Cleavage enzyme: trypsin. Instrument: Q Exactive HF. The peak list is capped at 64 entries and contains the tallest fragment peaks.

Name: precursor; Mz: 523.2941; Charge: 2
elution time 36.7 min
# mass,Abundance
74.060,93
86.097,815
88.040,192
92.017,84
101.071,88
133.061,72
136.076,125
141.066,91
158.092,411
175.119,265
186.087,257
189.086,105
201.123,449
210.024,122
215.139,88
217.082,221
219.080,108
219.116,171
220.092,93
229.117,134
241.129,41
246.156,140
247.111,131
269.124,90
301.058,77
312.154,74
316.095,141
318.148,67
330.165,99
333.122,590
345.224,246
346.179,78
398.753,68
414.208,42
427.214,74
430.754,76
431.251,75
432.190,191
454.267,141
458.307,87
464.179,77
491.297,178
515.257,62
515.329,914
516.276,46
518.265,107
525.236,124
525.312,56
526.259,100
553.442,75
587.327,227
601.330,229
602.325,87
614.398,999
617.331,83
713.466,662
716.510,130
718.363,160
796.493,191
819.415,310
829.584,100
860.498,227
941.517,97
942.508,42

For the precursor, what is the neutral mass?
It is 1044.574 Da, since (m/z − 1.00728) × 2 gives that value.

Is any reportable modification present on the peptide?
Yes, oxidation on M3.

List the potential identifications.
NAM(ox)VVGIVAR (99%)

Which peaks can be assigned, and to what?
mz,ion
175.119,y1
246.156,y2
345.224,y3
458.307,y4
515.329,y5
614.398,y6
713.466,y7
860.498,y8
430.754,y8^2
186.087,b2
333.122,b3
432.190,b4
398.753,y8-CH4SO^2
269.124,b3-CH4SO
316.095,b3-NH3
158.092,a2
491.297,prec-CH4SO^2
219.080,int. AM(ox)
219.116,int. M(ox)V-CO
247.111,int. M(ox)V
318.148,int. AM(ox)V
346.179,int. M(ox)VV
86.097,immonium L/I

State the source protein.
Glycogen synthase 1 (glgA1, P74521), residues 271 to 280.

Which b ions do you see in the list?
b2, b3 and b4.